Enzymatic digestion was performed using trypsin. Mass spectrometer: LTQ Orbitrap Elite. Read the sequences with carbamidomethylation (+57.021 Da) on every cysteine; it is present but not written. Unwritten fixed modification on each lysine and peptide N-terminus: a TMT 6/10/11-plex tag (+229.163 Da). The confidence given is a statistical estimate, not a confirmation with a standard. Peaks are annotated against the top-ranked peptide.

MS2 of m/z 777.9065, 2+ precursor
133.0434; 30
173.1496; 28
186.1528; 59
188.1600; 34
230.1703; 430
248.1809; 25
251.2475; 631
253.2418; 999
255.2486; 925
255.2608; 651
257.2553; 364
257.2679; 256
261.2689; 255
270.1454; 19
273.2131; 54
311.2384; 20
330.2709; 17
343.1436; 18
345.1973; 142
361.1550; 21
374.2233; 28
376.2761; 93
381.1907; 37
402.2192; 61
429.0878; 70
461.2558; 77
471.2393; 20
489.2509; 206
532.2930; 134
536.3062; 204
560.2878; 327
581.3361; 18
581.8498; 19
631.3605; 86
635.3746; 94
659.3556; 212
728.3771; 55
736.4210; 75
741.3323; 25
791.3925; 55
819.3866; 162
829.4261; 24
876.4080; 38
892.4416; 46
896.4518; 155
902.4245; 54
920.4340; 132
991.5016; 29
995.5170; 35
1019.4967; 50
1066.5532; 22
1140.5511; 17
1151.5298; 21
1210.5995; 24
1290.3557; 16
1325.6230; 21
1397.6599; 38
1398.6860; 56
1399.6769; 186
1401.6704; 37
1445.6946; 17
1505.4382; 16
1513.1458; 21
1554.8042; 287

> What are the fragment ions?
imm(C(cam)) (133.0434); whole tag (230.1703); VCT-H2O internal (343.1436); b1 (345.1973); VCT internal (361.1550); a2 (374.2233); y1 (376.2761); b2 (402.2192); a3 (461.2558); b3-H2O (471.2393); b3 (489.2509); a4 (532.2930); y2 (536.3062); b4 (560.2878); a5 (631.3605); y3 (635.3746); b5 (659.3556); y4 (736.4210); a6 (791.3925); b6 (819.3866); a7 (892.4416); y5 (896.4518); b7-H2O (902.4245); b7 (920.4340); a8 (991.5016); y6 (995.5170); b8 (1019.4967); y7 (1066.5532); parent (1554.8042)

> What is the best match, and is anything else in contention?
{"DGSAVCTVCK": "firm, 99%"}

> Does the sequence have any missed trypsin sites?
Zero.

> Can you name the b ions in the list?
b1, b2, b3, b4, b5, b6, b7 and b8.

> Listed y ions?
y1, y2, y3, y4, y5, y6 and y7.